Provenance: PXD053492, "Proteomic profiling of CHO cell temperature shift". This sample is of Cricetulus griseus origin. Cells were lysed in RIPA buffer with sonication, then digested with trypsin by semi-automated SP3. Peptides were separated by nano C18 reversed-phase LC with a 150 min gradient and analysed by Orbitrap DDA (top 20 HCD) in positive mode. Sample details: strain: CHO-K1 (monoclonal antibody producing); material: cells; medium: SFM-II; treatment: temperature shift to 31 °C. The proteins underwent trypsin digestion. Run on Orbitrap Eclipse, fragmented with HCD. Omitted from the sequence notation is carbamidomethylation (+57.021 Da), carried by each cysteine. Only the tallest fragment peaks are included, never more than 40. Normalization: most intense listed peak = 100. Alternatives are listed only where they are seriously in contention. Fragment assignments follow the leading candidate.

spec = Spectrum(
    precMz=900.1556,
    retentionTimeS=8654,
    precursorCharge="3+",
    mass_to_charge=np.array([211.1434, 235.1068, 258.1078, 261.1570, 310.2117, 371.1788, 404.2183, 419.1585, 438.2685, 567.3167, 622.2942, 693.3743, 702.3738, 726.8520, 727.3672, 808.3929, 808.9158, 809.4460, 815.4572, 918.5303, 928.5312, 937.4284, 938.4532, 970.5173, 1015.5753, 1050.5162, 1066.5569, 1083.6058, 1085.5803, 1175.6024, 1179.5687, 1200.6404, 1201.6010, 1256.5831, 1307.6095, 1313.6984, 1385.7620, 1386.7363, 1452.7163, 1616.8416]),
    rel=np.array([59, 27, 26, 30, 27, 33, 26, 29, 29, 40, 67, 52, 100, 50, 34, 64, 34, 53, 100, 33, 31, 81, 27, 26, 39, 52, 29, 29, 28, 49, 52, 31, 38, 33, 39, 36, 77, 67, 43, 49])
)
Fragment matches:
ion	m/z
y3 +QEK	404.2183
y6 +GQI	702.3738
y7 +L	815.4572
y8 +I	928.5312
y9 +S	1015.5753
y10 +C	1175.6024
y12 +PL	1385.7620
y12^2+	693.3743
b10	1085.5803
b11 +D	1200.6404
b12 +I	1313.6984
Best candidate: ALAQLLQAFEDIPLCSILGQIQEK - fairly high, 90%
Modified residues: only the fixed ones
Formula: C121H200N30O37S
Calculated monoisotopic mass: 2697.4411 Da
Precursor mass error: +1.4 ppm
Share of listed intensity explained: 32%
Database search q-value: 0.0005
Measured neutral mass: 2697.445 Da
Peptide ends: one end was not made by the enzyme